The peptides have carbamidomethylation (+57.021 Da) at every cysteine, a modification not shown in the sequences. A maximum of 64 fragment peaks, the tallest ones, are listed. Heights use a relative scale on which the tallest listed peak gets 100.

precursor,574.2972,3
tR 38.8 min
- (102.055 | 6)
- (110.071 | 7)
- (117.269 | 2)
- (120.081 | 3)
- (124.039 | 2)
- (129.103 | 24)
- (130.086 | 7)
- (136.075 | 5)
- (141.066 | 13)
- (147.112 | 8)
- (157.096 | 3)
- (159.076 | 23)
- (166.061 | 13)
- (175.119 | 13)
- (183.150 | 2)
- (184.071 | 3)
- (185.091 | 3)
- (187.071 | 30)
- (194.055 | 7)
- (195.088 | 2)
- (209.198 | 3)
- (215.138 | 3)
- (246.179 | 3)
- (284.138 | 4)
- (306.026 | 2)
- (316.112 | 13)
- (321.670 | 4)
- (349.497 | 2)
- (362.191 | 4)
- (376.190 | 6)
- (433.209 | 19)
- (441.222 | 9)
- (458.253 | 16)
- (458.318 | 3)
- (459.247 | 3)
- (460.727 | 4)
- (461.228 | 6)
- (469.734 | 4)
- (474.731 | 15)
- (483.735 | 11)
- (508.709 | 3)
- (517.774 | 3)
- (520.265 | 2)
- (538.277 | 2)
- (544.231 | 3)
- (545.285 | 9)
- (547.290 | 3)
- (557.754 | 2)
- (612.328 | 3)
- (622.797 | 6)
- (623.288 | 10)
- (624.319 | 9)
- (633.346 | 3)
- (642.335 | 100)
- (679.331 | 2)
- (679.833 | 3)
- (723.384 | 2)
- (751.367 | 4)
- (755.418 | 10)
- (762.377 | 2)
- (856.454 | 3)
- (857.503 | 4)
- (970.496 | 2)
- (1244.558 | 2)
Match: GEELKGHNTLPSPWR
Estimated probability: 0.99
Calculated monoisotopic mass: 1719.8693 Da
Error: +0.3 ppm
Intensity explained: 64%
Bond coverage: 9 of 14
Precursor neutral mass: 1719.870 Da
Residues whose order the peaks leave open: G1-E2, L4-H7, P13-W14
Fragment annotation: immonium E at 102.055, immonium H at 110.071, internal PS-CO at 157.096, a2 at 159.076, y1 at 175.119, internal PS at 185.091, b2 at 187.071, internal GH at 195.088, internal TL at 215.138, internal PW at 284.138, b3 at 316.112, y5++ at 321.670, b7++ at 376.190, b8++ at 433.209, y3-NH3 at 441.222, y3 at 458.253, b9-H2O++ at 474.731, b9++ at 483.735, y4 at 545.285, y5-H2O at 624.319, y5 at 642.335, b7 at 751.367, y6 at 755.418, y7 at 856.454, y8 at 970.496

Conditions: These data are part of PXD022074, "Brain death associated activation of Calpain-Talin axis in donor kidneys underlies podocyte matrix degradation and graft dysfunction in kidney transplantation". Sample from Homo sapiens. The sample: run type: fraction series; material: kidney cortex biopsy, pooled; fraction: gel slice 08. The protease used was trypsin. Instrument: Q Exactive HF.